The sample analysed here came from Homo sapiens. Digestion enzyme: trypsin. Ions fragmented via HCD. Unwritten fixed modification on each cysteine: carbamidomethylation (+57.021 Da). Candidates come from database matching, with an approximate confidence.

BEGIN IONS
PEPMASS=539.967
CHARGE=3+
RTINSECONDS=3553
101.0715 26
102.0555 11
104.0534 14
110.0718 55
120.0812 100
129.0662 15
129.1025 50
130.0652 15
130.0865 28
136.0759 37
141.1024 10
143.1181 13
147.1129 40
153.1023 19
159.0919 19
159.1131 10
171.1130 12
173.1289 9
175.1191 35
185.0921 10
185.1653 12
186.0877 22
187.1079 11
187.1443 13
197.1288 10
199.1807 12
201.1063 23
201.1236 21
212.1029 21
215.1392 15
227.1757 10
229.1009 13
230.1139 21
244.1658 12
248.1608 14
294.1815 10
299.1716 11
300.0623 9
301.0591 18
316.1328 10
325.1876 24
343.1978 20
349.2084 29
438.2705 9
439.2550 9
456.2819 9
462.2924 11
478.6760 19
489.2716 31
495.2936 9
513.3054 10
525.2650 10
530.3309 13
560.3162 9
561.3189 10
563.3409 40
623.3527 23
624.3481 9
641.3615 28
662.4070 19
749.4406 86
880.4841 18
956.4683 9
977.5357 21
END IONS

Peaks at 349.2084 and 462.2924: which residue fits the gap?
They sit 113.0840 apart, and that matches leucine or isoleucine (L/I) (residue mass 113.0841).

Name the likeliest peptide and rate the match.
QTIIGQPMSVTITTK (99%)

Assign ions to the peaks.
{"a1": 101.0715, "immonium M": 104.0534, "y1-H2O": 129.1025, "y1-NH3": 130.0865, "internal IG-CO": 143.1181, "y1": 147.1129, "internal SV-CO": 159.1131, "internal IG": 171.1130, "internal VT-CO": 173.1289, "internal GQ": 186.0877, "internal SV": 187.1079, "internal TI-CO": 187.1443, "internal TI-H2O": 197.1288, "internal II-CO": 199.1807, "internal PM-CO": 201.1063, "internal VT": 201.1236, "b2-H2O": 212.1029, "internal TI": 215.1392, "internal II": 227.1757, "internal PM": 229.1009, "b2": 230.1139, "y2": 248.1608, "internal IGQ": 299.1716, "internal PMS": 316.1328, "b3-H2O": 325.1876, "b3": 343.1978, "y3": 349.2084, "b4-H2O": 438.2705, "b4-NH3": 439.2550, "b4": 456.2819, "y4": 462.2924, "y9^2+": 489.2716, "b5-H2O": 495.2936, "b5": 513.3054, "y5": 563.3409, "b6-H2O": 623.3527, "b6": 641.3615, "y6": 662.4070, "y7": 749.4406, "y8": 880.4841, "y9": 977.5357}

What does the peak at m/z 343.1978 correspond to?
The ion at m/z 343.1978 is b3, corresponding to the first 3 residues (QTI), charge 1+.